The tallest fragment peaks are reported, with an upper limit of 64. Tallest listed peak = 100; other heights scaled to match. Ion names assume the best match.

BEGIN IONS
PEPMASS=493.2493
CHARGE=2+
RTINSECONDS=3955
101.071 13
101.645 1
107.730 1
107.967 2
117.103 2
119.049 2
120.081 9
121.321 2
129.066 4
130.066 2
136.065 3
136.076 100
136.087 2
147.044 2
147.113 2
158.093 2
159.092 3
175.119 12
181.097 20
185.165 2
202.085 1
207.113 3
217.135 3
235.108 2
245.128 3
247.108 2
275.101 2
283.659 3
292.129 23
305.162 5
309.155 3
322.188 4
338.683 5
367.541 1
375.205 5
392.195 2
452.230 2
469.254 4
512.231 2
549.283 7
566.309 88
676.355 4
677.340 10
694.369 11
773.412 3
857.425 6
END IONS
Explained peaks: 175.119 is y1, 322.188 is y2, 469.254 is y3, 566.309 is y4, 283.659 is y4²⁺, 694.369 is y5, 857.425 is y6, 129.066 is b2, 292.129 is b3, 158.093 is y1-NH3, 305.162 is y2-NH3, 452.230 is y3-NH3, 549.283 is y4-NH3, 677.340 is y5-NH3, 101.071 is a2, 207.113 is internal-AY-CO, 217.135 is internal-PF-CO, 235.108 is internal-AY, 245.128 is internal-PF, 392.195 is internal-PFF, 120.081 is Imm-F, 136.076 is Imm-Y
Likeliest peptide: GAYQPFFR - confident
Mods: none
Elemental formula: C48H64N12O11
Precursor error: +2.3 ppm
Explained intensity: 81%
Cleavages seen: 6 of 7
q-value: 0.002

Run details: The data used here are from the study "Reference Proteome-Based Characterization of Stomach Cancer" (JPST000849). The sample was prepared from Homo sapiens. Digestion of the proteins employed trypsin. The measurements used Q Exactive as the mass spectrometer and HCD for fragmentation.